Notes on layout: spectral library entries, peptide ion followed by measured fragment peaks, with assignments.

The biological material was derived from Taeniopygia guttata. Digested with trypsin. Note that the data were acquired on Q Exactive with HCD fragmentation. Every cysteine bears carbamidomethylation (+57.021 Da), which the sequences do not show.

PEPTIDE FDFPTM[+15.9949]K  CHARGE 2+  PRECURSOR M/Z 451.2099
[70.0656:29.7] <immonium P>
[70.0697:1.5]
[72.0813:35.5]
[72.0857:1.3]
[74.0607:4.4] <immonium T>
[84.0449:6.2]
[84.0812:18.7] <immonium K-NH3>
[86.0969:50.7]
[87.0559:4.9]
[88.0401:3.8] <immonium D>
[100.0760:3.7]
[100.1126:3.6]
[101.0716:3.5]
[102.0554:3.1]
[110.0716:5.1]
[112.0874:4.9]
[114.0547:1.5]
[115.0869:1.8]
[116.0709:2.0]
[120.0809:100.0] <immonium F>
[128.0712:1.6]
[128.0818:1.3]
[129.1024:14.5] <y1-H2O>
[130.0866:6.7] <y1-NH3>
[133.0431:1.7]
[136.0759:4.9]
[143.1181:3.3]
[147.1125:10.9] <y1>
[152.0704:1.4]
[155.1174:1.4]
[157.1339:7.4]
[167.1175:4.2]
[169.1323:1.3]
[171.1120:2.0]
[175.1185:5.3]
[183.1127:2.0]
[185.0917:2.0]
[185.1284:4.0]
[185.1639:1.6]
[187.1087:1.4]
[191.1173:3.1]
[195.1126:1.7]
[197.1287:1.9]
[201.1233:1.8]
[208.3047:1.5]
[215.1034:1.6]
[217.0982:6.3]
[230.1498:1.5] <y2-CH4SO>
[234.1241:1.3]
[235.0850:2.1]
[235.1074:13.3] <a2>
[253.1657:1.6]
[263.1024:13.4] <b2>
[270.1916:1.6]
[294.1483:4.5] <y2>
[395.1949:2.0] <y3>
[428.2516:8.8] <y4-CH4SO>
[474.2344:1.2] <y4-H2O>
[484.2879:4.5]
[492.2492:10.6] <y4>
[575.3171:6.4] <y5-CH4SO>
[639.3177:5.8] <y5>
[643.3542:1.3]
[690.3367:1.9]
Estimated probability: 99%

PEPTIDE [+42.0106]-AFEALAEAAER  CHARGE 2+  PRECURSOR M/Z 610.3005
[86.0968:26.2] <immonium L/I>
[101.0713:1.7]
[102.0553:5.3] <immonium E>
[103.0545:1.1]
[104.0532:1.2]
[110.0714:3.1]
[112.0874:1.0] <immonium R-NH3>
[115.0867:1.4] <internal-AA-CO>
[120.0809:100.0] <immonium F>
[120.0953:1.3]
[129.1022:4.6]
[130.0862:4.0]
[136.0752:3.5]
[143.0821:1.2] <internal-AA>
[144.6741:1.0]
[147.1126:6.6]
[150.0266:1.1]
[157.1336:1.3] <internal-AL-CO>
[171.1121:1.9]
[173.0921:3.9] <internal-EA-CO>
[175.1186:14.4] <y1>
[181.0968:1.1]
[185.1281:1.9] <internal-AL>
[199.0529:5.2]
[199.1072:1.2]
[199.1800:1.7]
[201.0863:4.4] <internal-EA>
[219.1496:1.1]
[227.1747:1.0]
[233.1628:3.4]
[244.1647:1.2]
[249.1245:5.8] <internal-FE-CO>
[261.1232:27.5] <b2>
[261.1549:2.2]
[267.1488:1.3]
[272.1231:2.0] <internal-AEA>
[277.1185:28.9] <internal-FE>
[291.0467:1.3]
[296.1588:1.4]
[304.1624:3.2] <y2>
[348.1552:7.5] <internal-FEA>
[375.1969:6.3] <y3>
[390.1083:1.4]
[390.1653:36.8] <b3>
[398.2027:1.4]
[446.2351:14.8] <y4>
[461.2026:24.8] <b4>
[557.2697:1.6] <y5-H2O>
[574.2836:4.0] <b5>
[575.2784:18.0] <y5>
[646.3148:37.1] <y6>
[759.3977:21.8] <y7>
[813.4220:1.0]
[830.4365:23.5] <y8>
[930.4553:1.9]
[941.4693:1.0] <y9-H2O>
[959.4788:8.0] <y9>
[972.5404:1.0]
Estimated probability: 99%

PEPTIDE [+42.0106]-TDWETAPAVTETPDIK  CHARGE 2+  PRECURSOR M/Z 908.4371
[129.1023:4.7] <y1-H2O>
[130.0653:6.9]
[130.0867:3.4] <y1-NH3>
[132.0810:4.0]
[141.1022:2.6] <internal-AP-CO>
[147.1129:6.6] <y1>
[159.0918:100.0] <immonium W>
[169.0972:6.7] <internal-AP>
[170.0598:4.5]
[175.1189:4.9]
[187.0871:3.2]
[199.0716:2.3]
[199.1805:4.0]
[213.0871:8.9] <internal-PD>
[213.1597:3.0]
[214.1191:2.5]
[216.0992:2.6]
[227.1754:4.6]
[241.0816:7.9] <b2-H2O>
[259.0935:2.4] <b2>
[260.1972:12.5] <y2>
[268.1654:5.2] <internal-PAV>
[274.1187:9.7] <internal-DW-CO>
[284.1003:3.9]
[299.1022:4.8]
[302.1136:15.2] <internal-DW>
[316.1293:9.1] <internal-WE>
[326.1721:3.2] <internal-PDI>
[328.1134:4.6]
[369.2139:3.1] <internal-PAVT>
[399.1669:17.4]
[417.1769:30.4] <a3>
[427.1616:4.3] <b3-H2O>
[431.1549:7.5] <internal-DWE>
[445.1715:37.2] <b3>
[457.1570:4.8]
[472.2769:34.1] <y4>
[480.2467:3.1]
[498.2599:4.0] <internal-PAVTE>
[514.1945:7.9]
[555.3083:2.4] <y5-H2O>
[556.1993:3.9] <b4-H2O>
[573.3242:14.7] <y5>
[574.2155:15.3] <b4>
[581.2914:5.9]
[599.3063:8.4] <internal-PAVTET>
[639.2337:5.0]
[657.2495:29.2] <b5-H2O>
[662.3238:2.5]
[675.2619:6.7] <b5>
[700.3004:3.5]
[702.3691:4.7] <y6>
[728.2869:12.7] <b6-H2O>
[803.4135:17.8] <y7>
[811.3826:7.7]
[902.4838:5.2] <y8>
[924.4710:4.2]
[973.5222:3.0] <y9>
[1052.5614:5.0] <y10-H2O>
[1070.5737:96.3] <y10>
[1141.6108:13.9] <y11>
[1242.6588:22.5] <y12>
[1353.6854:2.4] <y13-H2O>
[1371.6953:5.6] <y13>
Estimated probability: 99%